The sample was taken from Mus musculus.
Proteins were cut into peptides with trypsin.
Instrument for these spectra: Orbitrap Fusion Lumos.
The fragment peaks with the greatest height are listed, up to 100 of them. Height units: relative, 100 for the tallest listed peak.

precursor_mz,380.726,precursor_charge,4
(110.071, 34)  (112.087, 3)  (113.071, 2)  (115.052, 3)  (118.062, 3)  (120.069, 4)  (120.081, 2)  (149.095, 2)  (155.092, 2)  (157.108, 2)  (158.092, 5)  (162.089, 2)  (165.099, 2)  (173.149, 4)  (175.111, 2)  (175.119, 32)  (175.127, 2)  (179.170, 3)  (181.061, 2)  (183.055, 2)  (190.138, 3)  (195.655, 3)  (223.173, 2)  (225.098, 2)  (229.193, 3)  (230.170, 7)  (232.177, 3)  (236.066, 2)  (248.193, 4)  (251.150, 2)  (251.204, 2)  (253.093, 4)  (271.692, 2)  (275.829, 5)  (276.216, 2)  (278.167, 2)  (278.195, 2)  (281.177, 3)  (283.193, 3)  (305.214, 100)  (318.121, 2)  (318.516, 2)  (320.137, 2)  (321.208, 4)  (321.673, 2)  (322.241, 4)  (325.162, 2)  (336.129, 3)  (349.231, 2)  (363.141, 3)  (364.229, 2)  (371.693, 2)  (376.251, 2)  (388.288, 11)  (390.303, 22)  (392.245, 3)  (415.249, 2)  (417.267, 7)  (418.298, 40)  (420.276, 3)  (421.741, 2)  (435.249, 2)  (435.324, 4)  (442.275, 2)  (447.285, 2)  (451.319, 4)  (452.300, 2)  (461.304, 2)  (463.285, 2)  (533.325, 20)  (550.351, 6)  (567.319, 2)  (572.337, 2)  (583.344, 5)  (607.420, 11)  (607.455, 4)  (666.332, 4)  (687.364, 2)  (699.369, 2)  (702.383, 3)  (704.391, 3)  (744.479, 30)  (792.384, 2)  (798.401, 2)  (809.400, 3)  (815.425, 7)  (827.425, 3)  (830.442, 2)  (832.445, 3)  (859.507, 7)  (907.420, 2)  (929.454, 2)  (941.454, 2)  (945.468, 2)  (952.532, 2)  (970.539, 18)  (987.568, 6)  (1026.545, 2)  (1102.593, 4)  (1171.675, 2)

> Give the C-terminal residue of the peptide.
That is arginine (R).

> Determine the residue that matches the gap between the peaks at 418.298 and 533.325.
Observed 115.027, residue mass 115.027, matched to aspartate (D).

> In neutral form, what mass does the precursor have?
From (m/z − 1.00728) × 4 we get 1518.875 Da.

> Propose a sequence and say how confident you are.
[+304.2071]-LDQDHK[+304.2071]R
Confidence in the match: 99%

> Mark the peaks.
110.071: immonium H, 112.087: immonium R-NH3, 157.108: y1-H2O, 158.092: y1-NH3, 175.119: y1, 225.098: internal-DH-CO, 253.093: internal-DH, 305.214: cleaved tag, 364.229: y3-NH3²⁺, 390.303: a1, 418.298: b1, 421.741: y4-NH3²⁺, 533.325: b2, 607.420: y2, 744.479: y3, 859.507: y4, 970.539: y5-NH3, 987.568: y5, 1102.593: y6

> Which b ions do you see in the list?
b1 and b2.

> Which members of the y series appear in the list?
y1, y2, y3, y4, y5 and y6.

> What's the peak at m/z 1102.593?
m/z 1102.593 is identified as y6, representing the last 6 residues (DQDHKR), charge 1+.